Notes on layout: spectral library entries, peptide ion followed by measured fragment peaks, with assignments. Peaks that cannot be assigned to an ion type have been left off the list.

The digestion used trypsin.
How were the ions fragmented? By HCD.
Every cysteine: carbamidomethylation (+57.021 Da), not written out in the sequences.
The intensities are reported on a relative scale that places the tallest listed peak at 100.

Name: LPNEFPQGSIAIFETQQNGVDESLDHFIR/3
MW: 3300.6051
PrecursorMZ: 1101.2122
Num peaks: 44
120.081 34 immonium F
175.119 38 y1
183.150 12 a2
185.129 8 int(IA)
211.145 14 b2
212.103 24 int(PN)
226.119 11 int(PQ)
230.115 9 int(TQ)
244.093 19 int(NE)
277.117 12 int(EF)
288.204 14 y2
325.186 10 b3
330.168 17 int(ESL)
341.146 43 int(PNE)
391.160 11 int(NEF)
435.269 10 y3
454.230 34 b4
488.213 36 int(PNEF)
554.297 12 int(PQGSIA)
572.333 53 y4
573.306 42 a5
601.297 46 b5
670.321 11 y5-NH3
687.356 13 y5
887.464 25 y7
944.453 10 y16²⁺
970.467 12 b9
1016.513 21 y8
1017.975 11 y17²⁺
1018.481 19 y17²⁺ iso1
1083.537 25 b10
1131.555 100 y9
1154.568 35 b11
1230.612 29 y10
1238.630 14 y22²⁺
1267.663 16 b12
1287.621 34 y11
1342.657 18 y24-NH3²⁺
1351.160 24 y24²⁺
1401.677 24 y12
1424.691 14 y25²⁺
1512.710 12 y13-NH3
1529.745 13 y13
2034.971 16 y17
P(correct): 0.99

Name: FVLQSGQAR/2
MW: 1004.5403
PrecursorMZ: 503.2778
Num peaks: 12
101.071 22 immonium Q
120.081 100 immonium F
158.095 15 y1-NH3
175.119 45 y1
219.149 88 a2
247.144 44 b2
431.235 13 y4
518.267 62 y5
629.299 13 y6-NH3
646.327 47 y6
759.410 90 y7
858.473 6 y8
P(correct): 0.99

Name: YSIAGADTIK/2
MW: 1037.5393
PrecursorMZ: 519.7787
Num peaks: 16
129.102 33 y1-H2O
130.087 13 y1-NH3
136.076 100 immonium Y
147.113 21 y1
223.108 14 a2
244.093 5 int(GAD)
251.103 11 b2
260.197 10 y2
346.176 7 b3-H2O
364.183 4 b3
604.332 20 y6
675.366 39 y7
779.370 14 b8
788.447 10 y8
875.478 14 y9
892.432 6 b9
P(correct): 0.99